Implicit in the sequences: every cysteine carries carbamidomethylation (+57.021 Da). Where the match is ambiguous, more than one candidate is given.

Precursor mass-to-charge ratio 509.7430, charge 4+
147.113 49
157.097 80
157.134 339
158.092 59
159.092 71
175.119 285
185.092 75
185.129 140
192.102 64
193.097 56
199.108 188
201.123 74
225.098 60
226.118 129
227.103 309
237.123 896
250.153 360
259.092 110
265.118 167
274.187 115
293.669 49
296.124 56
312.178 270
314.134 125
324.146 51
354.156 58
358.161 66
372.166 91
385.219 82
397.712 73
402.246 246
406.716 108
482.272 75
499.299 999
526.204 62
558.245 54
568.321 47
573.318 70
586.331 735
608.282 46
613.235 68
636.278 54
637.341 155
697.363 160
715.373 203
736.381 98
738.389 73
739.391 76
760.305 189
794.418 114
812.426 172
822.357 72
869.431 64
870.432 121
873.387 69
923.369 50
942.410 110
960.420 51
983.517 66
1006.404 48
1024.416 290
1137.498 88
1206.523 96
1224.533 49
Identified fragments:
internal SP-CO	157.10
y1-NH3	158.09
imm W	159.09
y1	175.12
internal SP	185.09
internal PE-CO	199.11
internal LS	201.12
internal SH	225.10
internal PQ	226.12
internal PE	227.10
a2	237.12
y4++	250.15
b2	265.12
y2	274.19
y5++	293.67
internal SPE-H2O	296.12
internal SPE	314.13
internal HW	324.15
internal FSH-H2O	354.16
internal FSH	372.17
y3-NH3	385.22
y7-H2O++	397.71
y3	402.25
y7++	406.72
y4-NH3	482.27
y4	499.30
internal HWSD	526.20
internal FSHW	558.25
y5-H2O	568.32
y5	586.33
a5	608.28
b5	636.28
y6-H2O	697.36
y6	715.37
y7-H2O	794.42
y7	812.43
b6	822.36
b8-H2O	1006.40
b8	1024.42
b9	1137.50
b10-H2O	1206.52
b10	1224.53
Candidate: TYFSHWSDLSPESPQVR
Chance of being right: 99%
Matched intensity: 75%; From protein: Globin domain-containing protein (LOC127357144, A0A8P4KR17); Organism: Dicentrarchus labrax

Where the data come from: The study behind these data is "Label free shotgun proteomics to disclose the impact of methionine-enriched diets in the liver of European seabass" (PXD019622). Derived from Dicentrarchus labrax. Experimental condition: material: liver; time: 85 days of feeding. Cleaved with trypsin. The mass spectrometer was Q Exactive.